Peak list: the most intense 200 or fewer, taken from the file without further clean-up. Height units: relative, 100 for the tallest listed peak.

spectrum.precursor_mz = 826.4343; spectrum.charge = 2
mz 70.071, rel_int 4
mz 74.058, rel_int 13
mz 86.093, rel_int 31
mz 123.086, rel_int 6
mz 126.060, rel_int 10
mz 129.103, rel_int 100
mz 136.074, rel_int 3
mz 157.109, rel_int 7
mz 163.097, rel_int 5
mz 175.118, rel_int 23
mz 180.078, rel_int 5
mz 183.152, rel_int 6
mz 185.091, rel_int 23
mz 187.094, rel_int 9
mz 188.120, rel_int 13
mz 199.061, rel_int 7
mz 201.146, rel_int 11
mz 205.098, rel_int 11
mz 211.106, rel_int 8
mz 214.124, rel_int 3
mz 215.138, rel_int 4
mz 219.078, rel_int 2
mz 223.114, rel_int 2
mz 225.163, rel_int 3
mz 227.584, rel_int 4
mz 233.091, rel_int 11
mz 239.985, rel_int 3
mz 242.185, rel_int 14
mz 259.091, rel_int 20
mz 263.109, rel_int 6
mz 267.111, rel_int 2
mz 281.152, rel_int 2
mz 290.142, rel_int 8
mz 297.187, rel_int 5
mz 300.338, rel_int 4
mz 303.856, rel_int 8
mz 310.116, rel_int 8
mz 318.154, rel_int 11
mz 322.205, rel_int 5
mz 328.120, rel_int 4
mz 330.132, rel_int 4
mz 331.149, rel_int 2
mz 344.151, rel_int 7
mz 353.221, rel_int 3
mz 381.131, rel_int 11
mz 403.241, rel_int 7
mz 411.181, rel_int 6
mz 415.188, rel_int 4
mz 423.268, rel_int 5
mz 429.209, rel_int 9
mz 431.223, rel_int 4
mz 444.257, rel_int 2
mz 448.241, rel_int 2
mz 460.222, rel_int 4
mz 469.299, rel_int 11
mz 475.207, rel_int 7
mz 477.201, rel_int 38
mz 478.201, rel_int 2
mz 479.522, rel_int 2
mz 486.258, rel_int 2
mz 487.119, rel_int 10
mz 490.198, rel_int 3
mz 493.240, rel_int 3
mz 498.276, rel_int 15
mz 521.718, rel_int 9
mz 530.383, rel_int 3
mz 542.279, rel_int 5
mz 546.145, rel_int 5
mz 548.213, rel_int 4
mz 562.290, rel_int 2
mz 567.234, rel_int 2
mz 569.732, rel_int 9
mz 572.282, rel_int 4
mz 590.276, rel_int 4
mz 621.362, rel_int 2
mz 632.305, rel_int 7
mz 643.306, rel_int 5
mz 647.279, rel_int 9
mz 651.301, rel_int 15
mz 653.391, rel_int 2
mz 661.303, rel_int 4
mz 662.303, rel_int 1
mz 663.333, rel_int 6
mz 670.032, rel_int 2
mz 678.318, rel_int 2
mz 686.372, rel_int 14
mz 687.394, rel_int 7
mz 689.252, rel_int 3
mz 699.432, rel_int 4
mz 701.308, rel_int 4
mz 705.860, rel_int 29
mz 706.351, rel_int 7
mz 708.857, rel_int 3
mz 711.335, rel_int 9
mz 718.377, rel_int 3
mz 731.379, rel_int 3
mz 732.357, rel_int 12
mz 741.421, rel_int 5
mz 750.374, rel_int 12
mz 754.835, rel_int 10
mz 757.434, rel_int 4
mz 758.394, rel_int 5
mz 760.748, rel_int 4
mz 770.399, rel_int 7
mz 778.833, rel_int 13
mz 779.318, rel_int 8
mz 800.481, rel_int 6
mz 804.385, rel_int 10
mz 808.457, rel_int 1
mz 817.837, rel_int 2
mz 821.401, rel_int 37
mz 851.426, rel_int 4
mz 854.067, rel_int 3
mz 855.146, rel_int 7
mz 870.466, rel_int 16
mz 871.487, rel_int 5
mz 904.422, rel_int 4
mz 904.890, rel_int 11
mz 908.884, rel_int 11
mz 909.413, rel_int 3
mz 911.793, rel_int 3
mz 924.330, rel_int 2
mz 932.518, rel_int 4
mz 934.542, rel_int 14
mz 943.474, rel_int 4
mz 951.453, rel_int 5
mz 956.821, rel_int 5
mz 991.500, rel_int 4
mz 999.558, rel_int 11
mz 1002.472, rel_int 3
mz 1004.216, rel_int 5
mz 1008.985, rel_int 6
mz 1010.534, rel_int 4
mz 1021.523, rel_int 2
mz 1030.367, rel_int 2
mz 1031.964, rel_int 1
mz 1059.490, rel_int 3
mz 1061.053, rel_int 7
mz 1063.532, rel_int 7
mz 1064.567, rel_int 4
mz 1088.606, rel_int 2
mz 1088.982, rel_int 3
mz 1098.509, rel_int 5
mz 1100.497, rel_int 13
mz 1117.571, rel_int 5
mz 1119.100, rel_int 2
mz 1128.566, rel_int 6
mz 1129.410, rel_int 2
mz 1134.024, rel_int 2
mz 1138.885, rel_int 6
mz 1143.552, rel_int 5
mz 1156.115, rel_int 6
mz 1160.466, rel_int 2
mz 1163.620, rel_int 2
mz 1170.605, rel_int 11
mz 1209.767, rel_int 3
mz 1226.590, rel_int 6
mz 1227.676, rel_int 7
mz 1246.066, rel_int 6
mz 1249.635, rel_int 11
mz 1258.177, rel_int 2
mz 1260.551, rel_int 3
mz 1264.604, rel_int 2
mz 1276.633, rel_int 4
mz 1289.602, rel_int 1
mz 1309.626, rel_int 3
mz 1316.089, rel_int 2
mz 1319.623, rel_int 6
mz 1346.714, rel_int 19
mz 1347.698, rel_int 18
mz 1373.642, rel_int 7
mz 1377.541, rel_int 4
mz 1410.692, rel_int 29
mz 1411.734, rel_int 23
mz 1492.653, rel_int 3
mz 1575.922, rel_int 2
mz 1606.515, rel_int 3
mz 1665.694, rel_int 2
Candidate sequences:
#1 LKPSYEIASLM[Oxidation]LDR, 99%
Modifications: oxidation on M11 | Elemental formula: C73H122N18O23S | Mass error: -6.7 ppm | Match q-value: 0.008 | Species: Apis mellifera | Order taken from the database: L1-K2, P3-S4, L10-M11
Peak annotations: 86.093 [L/I immonium]; 136.074 [Y immonium]; 157.109 [y1-H2O]; 175.118 [y1]; 225.163 [b2-NH3]; 242.185 [b2]; 290.142 [y2]; 322.205 [b3-NH3]; 403.241 [y3]; 486.258 [b9-H2O^2]; 572.282 [b5-NH3]; 663.333 [y5]; 686.372 [y6-CH4SO]; 705.860 [y12^2]; 706.351 [y12^2 iso1]; 718.377 [b6]; 732.357 [y6-H2O]; 750.374 [y6]; 804.385 [y7-NH3]; 821.401 [y7]; 1063.532 [y9]; 1226.590 [y10]; 1249.635 [b11]; 1410.692 [y12]

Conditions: Organism of origin: Apis mellifera. Conditions of this sample: material: sperm; time: adult male, 2-3 weeks after emergence; method: MudPIT, strong cation exchange then C18, Agilent QTOF. Digestion was done with trypsin.